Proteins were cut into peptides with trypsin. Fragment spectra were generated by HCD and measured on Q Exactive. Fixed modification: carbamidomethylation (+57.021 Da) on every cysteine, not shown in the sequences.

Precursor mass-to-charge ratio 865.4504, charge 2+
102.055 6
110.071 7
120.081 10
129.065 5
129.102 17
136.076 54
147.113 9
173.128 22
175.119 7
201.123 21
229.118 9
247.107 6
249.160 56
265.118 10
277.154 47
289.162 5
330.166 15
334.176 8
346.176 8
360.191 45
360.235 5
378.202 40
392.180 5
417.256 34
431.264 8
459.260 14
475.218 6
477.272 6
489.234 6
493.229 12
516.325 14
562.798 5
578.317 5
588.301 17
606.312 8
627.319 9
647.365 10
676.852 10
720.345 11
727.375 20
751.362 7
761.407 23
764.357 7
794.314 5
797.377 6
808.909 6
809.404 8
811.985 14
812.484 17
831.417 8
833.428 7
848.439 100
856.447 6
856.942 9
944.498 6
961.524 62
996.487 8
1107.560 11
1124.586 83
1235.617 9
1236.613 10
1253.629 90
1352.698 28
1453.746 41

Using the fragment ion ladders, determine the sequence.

The precursor m/z of 865.4504 at charge 2+ translates to a neutral mass of 1728.886 Da.

y ladder from the C-terminus, baseline water + proton = 19.018:
y1 147.113: +128.095 = K
y3 360.235: +213.122 = a gap (could be G + R, or N + V, in either order)
y4 417.256: +57.021 = G
y5 516.325: +99.069 = V
y6 647.365: +131.040 = M
y7 761.407: +114.042 = N
y8 848.439: +87.032 = S
y9 961.524: +113.085 = L/I
y10 1124.586: +163.062 = Y
y11 1253.629: +129.043 = E
y12 1352.698: +99.069 = V
y13 1453.746: +101.048 = T
Beyond the last y ion, up to the whole peptide (MH+): 276.15 = a gap (could be L/I + Y, in either order)

b series, read from the N-terminus, starting from a proton (1.007):
b2 277.154: +276.147 = a gap (could be L/I + Y, in either order)
b3 378.202: +101.048 = T
b4 477.272: +99.070 = V
b5 606.312: +129.040 = E

These singly charged ions give only part of the sequence: [gap 276.147]TVEYLSNMVG[gap 213.122]K. Leu and Ile weigh the same, so both are written L.

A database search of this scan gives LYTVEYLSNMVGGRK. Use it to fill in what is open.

The gap of 276.147 is LY, calculated 276.147.
The gap of 213.122 is GR, calculated 213.123.
Calculated mass 1728.887 Da; observed 1728.886 Da.

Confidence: 99%
Fragment ions: E immonium (102.055) | y(1)-H2O (129.102) | Y immonium (136.076) | y(1) (147.113) | internal TV-CO (173.128) | internal TV (201.123) | internal VE (229.118) | internal YT-H2O (247.107) | a(2) (249.160) | internal YT (265.118) | b(2) (277.154) | internal TVE (330.166) | b(3)-H2O (360.191) | y(3) (360.235) | b(3) (378.202) | internal VEY (392.180) | y(4) (417.256) | b(4)-H2O (459.260) | b(4) (477.272) | internal YTVE (493.229) | y(5) (516.325) | y(10)^2 (562.798) | a(5) (578.317) | b(5)-H2O (588.301) | b(5) (606.312) | y(11)^2 (627.319) | y(6) (647.365) | y(12)^2 (676.852) | y(13)^2 (727.375) | b(6)-H2O (751.362) | y(7) (761.407) | y(14)^2 (808.909) | y(14)^2+i (809.404) | y(8)-NH3 (831.417) | y(8) (848.439) | parent-H2O^2 (856.447) | parent-NH3^2 (856.942) | y(9)-NH3 (944.498) | y(9) (961.524) | y(10)-NH3 (1107.560) | y(10) (1124.586) | y(11)-H2O (1235.617) | y(11)-NH3 (1236.613) | y(11) (1253.629) | y(12) (1352.698) | y(13) (1453.746)